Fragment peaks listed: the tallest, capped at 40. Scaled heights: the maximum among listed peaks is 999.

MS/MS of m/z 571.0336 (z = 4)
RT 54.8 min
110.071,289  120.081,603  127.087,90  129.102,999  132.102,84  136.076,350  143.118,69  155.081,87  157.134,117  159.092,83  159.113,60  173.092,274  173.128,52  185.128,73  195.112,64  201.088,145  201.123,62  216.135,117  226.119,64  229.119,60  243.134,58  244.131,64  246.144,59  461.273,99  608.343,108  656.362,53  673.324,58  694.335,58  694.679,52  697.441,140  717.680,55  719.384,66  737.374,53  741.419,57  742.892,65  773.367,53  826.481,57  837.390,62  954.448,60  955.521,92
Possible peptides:
* AEDKENYKKFYEQFSKNI | probable, 90%
Elemental formula: C104H153N25O33
Calculated mass: 2280.1063 Da
Error: -0.4 ppm
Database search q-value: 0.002
Protein: Heat shock protein HSP 90-alpha (HSP90AA1, P07900)
Residues: 428-445
Neutral mass: 2280.105 Da
Residues whose order the peaks leave open: A1-E2, D3-E12
Ions assigned: 120.081 imm F, 132.102 y1, 136.076 imm Y, 173.092 a2, 201.088 b2, 216.135 internal SK, 229.119 y2-17, 244.131 internal DK, 246.144 y2, 461.273 y4, 608.343 y5, 773.367 b12(2+), 837.390 b13(2+), 954.448 b15(2+)

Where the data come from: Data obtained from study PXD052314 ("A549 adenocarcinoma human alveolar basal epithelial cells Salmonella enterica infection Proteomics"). Species in the dataset: Escherichia coli and Homo sapiens. Sample conditions: strain: A549; material: cells. Which protease was used? None; the peptides were measured undigested. Mass spectrometer Orbitrap Exploris 480, fragmentation HCD.